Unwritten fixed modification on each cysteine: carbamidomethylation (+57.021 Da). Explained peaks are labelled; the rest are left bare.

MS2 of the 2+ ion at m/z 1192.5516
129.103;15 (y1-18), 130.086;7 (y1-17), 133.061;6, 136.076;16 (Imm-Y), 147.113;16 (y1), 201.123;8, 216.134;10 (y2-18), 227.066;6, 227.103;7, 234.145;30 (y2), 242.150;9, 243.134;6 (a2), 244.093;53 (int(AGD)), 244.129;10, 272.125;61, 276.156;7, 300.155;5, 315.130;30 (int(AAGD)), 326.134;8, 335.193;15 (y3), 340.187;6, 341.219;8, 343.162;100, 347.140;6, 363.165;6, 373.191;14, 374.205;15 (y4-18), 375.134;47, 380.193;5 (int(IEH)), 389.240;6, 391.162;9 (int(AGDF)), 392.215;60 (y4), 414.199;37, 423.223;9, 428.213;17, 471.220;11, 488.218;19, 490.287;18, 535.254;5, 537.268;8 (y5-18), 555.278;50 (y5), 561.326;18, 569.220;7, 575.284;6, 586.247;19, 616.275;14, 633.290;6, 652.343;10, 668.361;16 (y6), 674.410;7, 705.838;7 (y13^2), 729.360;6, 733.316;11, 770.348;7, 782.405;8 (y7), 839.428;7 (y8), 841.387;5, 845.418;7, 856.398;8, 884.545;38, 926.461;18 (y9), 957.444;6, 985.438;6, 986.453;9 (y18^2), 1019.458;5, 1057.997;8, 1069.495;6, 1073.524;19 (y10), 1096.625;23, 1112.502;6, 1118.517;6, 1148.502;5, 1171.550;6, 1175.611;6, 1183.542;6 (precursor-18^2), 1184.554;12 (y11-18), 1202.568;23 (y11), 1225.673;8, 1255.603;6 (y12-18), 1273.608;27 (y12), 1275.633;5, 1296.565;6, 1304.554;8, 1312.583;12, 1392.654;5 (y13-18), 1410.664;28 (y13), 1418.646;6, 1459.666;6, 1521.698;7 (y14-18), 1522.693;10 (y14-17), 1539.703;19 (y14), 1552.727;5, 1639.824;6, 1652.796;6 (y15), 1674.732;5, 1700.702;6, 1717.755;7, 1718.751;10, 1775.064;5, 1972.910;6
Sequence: (ac)-DIAAGDFIEHAEFSGNLYGTSK
Confidence in the match: 99%
Next best: -
Modifications: acetylation on the N-terminus | Bonds covered: 16 of 21 | Organism: Homo sapiens | Precursor neutral mass: 2383.089 Da | Stretches of unproven order: D1-A4, G5-F7

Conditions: Taxon: Homo sapiens. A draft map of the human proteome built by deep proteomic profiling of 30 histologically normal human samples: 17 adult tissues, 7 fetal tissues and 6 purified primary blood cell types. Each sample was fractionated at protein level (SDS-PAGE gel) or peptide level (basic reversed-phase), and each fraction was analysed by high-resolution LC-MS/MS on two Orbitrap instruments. Experimental condition: clinical group: histologically normal; time: adult; material: CD4+ T cells; extract: basic reversed-phase peptide fractionation; method: basic reversed-phase fractionation, LTQ Orbitrap Elite; fraction: 05. The proteins underwent trypsin digestion. The fragments were produced by HCD.